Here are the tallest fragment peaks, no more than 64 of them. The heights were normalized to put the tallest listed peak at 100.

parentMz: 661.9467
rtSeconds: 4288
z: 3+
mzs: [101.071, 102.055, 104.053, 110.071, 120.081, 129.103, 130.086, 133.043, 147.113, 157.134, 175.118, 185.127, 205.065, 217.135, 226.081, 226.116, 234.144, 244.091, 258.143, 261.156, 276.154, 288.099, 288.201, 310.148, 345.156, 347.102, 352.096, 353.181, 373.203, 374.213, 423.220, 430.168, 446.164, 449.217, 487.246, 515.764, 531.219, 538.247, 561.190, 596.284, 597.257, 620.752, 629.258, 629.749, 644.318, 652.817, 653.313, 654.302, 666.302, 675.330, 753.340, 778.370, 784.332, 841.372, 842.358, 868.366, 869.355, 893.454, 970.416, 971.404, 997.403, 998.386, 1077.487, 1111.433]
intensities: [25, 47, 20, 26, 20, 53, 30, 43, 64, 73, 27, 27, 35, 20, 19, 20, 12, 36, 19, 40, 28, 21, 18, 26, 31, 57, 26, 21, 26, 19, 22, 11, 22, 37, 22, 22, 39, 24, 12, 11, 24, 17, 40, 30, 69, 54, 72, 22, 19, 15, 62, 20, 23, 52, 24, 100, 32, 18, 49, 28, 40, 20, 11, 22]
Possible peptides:
  ALC(cam)GEVDQNEDSQDFEK 0.99
Modifications: carbamidomethylation on C3
Calculated monoisotopic mass: 1982.8164 Da
Precursor mass error: +1.0 ppm
Backbone bonds with an ion: 12 of 16
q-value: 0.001
Protein match: [histone H3]-dimethyl-L-lysine(36) demethylase (KDM2A, A0A1D5NW01)
Organism: Gallus gallus
Specificity: one end was not made by the enzyme
Peak assignments: 868.366 [y7] | 157.134 [a2] | 147.113 [y1] | 753.340 [y6] | 347.102 [int. C(cam)GE] | 129.103 [y1-H2O] | 102.055 [imm. E] | 133.043 [imm. C(cam)] | 997.403 [y8] | 531.219 [b5] | 345.156 [b3] | 130.086 [y1-NH3] | 276.154 [y2] | 185.127 [b2] | 101.071 [imm. Q] | 538.247 [y4] | 423.220 [y3] | 1111.433 [y9] | 446.164 [int. C(cam)GEV] | 120.081 [imm. F] | 258.143 [y2-H2O] | 666.302 [y5]

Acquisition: Sample details: organism: Gallus gallus; fraction: high-pH fraction 7. Enzymatic digestion was performed using trypsin. MS instrument: Q Exactive | fragmentation: HCD.